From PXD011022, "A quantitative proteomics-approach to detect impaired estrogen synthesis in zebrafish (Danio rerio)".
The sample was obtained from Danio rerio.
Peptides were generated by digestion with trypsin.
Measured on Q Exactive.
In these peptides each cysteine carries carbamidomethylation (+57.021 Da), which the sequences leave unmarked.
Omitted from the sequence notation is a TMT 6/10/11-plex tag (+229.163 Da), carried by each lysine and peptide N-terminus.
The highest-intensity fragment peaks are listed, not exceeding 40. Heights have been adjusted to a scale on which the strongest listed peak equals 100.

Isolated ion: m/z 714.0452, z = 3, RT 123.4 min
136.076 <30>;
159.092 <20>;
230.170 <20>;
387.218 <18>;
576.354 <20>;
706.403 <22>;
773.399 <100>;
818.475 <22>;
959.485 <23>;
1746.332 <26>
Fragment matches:
136.076 → Imm-Y
159.092 → Imm-W
230.170 → whole tag
576.354 → y3
773.399 → b4
818.475 → y5
959.485 → b5
Call: ELWDWLYSLEAEK, probability 90%
Mods: only the fixed ones
Formula: C96[13C]8H152N18[15N]2O28
Precursor error: -7.3 ppm
Matched intensity: 78%
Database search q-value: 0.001
Stretches of unproven order: E1-D4, L6-S8, L9-E10, A11-K13